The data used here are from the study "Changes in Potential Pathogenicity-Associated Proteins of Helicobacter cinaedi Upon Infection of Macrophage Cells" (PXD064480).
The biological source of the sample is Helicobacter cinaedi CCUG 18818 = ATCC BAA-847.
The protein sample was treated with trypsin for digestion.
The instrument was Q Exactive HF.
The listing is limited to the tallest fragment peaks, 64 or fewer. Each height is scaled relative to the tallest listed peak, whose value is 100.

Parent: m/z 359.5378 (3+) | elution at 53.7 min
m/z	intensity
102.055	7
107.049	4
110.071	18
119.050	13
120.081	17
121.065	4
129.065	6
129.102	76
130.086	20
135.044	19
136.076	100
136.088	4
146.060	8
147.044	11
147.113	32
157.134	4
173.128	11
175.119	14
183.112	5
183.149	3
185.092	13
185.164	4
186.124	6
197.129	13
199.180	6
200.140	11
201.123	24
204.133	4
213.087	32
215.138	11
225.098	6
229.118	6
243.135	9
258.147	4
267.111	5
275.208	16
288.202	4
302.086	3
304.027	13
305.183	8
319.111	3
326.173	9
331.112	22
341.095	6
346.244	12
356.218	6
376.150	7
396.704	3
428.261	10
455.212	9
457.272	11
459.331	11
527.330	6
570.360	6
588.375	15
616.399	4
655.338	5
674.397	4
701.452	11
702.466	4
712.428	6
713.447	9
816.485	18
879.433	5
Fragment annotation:
* 147.11 = y1
* 275.21 = y2
* 346.24 = y3
* 459.33 = y4
* 588.38 = y5
* 701.45 = y6
* 816.49 = y7
* 457.27 = y8 2+
* 305.18 = y8 3+
* 376.15 = b3
* 129.10 = y1-H2O
* 130.09 = y1-NH3
* 570.36 = y5-H2O
* 326.17 = PDI internal
* 356.22 = IEL internal
* 455.21 = PDIE internal
* 102.06 = E immonium
* 136.08 = Y immonium
Match: YPDIELAKK
Match confidence: 0.99
PTMs: none
Calculated mass: 1075.5914 Da
Share of listed intensity explained: 48%
Cleavages seen: 8 of 8
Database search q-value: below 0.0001
From protein: Response regulator receiver domain protein (HCBAA847_1799, A0AAI8MPE8)
Position in protein: 266-274
Species: Helicobacter cinaedi
Precursor neutral mass: 1075.592 Da